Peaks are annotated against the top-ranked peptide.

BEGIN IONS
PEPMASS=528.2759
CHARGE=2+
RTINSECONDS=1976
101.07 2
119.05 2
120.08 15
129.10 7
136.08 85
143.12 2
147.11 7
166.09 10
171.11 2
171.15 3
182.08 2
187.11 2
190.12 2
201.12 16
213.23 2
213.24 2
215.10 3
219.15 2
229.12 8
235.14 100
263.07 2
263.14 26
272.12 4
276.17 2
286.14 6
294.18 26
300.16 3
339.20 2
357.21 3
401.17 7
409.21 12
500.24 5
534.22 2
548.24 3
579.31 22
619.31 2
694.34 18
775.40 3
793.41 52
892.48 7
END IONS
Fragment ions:
120.08  imm. F
129.10  y1-H2O
136.08  imm. Y
143.12  GI-CO internal
147.11  y1
171.11  GI internal
187.11  VD-CO internal
201.12  ID-CO internal
215.10  VD internal
229.12  ID internal
235.14  a2
263.14  b2
272.12  VDG internal
276.17  y2-H2O
286.14  DGI internal
294.18  y2
401.17  DGID internal
409.21  y3
579.31  y5
694.34  y6
775.40  y7-H2O
793.41  y7
892.48  y8
Leading candidate: YVVDGIDFK
ID confidence: 99%
Molecular formula: C50H74N10O15
Calculated monoisotopic mass: 1054.5335 Da
Precursor mass error: +3.5 ppm
Matched intensity: 90%
Observed mass: 1054.537 Da
Stretches of unproven order: G5-I6

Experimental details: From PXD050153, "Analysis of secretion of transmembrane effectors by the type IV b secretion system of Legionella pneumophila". The sample material stems from Legionella pneumophila. Proteins were digested with trypsin. Run on Q Exactive, fragmented with HCD.